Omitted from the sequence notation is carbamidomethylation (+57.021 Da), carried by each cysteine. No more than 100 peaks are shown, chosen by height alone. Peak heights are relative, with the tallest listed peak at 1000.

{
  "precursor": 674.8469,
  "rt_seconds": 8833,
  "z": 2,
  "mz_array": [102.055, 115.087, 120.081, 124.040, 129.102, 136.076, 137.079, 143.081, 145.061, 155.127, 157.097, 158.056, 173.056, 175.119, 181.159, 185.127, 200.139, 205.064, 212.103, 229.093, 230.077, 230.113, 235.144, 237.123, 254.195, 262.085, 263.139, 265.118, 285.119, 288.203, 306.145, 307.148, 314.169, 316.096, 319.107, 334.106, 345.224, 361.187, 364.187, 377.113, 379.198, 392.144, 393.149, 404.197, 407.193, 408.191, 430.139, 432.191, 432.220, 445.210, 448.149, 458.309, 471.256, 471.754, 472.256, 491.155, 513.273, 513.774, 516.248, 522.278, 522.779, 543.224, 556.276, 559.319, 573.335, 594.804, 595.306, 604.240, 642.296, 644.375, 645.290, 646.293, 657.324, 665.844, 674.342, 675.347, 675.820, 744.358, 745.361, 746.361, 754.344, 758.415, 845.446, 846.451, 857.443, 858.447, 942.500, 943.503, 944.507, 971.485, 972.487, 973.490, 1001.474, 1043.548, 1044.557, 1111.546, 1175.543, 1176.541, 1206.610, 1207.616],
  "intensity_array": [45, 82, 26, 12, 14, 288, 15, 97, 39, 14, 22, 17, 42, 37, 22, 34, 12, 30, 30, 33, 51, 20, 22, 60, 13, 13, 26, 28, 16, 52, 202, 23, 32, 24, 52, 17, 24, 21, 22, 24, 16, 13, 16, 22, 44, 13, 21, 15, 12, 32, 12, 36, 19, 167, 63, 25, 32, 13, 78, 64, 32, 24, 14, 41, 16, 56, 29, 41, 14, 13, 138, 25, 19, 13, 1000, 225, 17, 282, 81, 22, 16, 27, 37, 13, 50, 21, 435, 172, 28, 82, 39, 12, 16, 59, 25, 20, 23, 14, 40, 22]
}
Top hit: (+43.01)-VYTPSNADIGLR
Assignment confidence: 0.99
Explained intensity: 42%
Bond coverage: 11 of 11
Protein: 2',5'-phosphodiesterase 12 (PDE12, Q6L8Q7)
Order taken from the database: none
Peak identities: y(9) = 942.500; immonium Y = 136.076; b(2) = 306.145; y(9) isotope = 943.503; y(9)^2+ = 471.754; b(1) = 143.081; a(1) = 115.087; y(10)^2+ = 522.278; y(9)^2+ isotope = 472.256; internal YT-CO = 237.123; y(10) = 1043.548; y(11)-H2O^2+ = 594.804; y(2) = 288.203; b(3) = 407.193; y(11) = 1206.610; y(8) = 845.446; y(1) = 175.119; y(4) = 458.309; y(10)^2+ isotope = 522.779; y(10)-H2O^2+ = 513.273; y(11)-H2O^2+ isotope = 595.306; y(9) 2nd isotope = 944.507; internal YT = 265.118; y(7) = 758.415; y(10) isotope = 1044.557; y(3) = 345.224; b(2) isotope = 307.148; y(11) isotope = 1207.616; a(3) = 379.198; y(5) = 573.335; immonium Y isotope = 137.079; y(10)-H2O^2+ isotope = 513.774; y(6) = 644.375; y(8) isotope = 846.451; precursor-H2O^2+ = 665.844

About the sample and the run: The sample was prepared from Homo sapiens. Experimental condition: material: cells; strain: 143B.TK- and its rho0 derivative (mixed); method: SILAC labelling, Q Exactive; silac mix: rho0 cells versus parental 143B.TK- cells. Digestion was done with trypsin. Method used for fragmentation: HCD.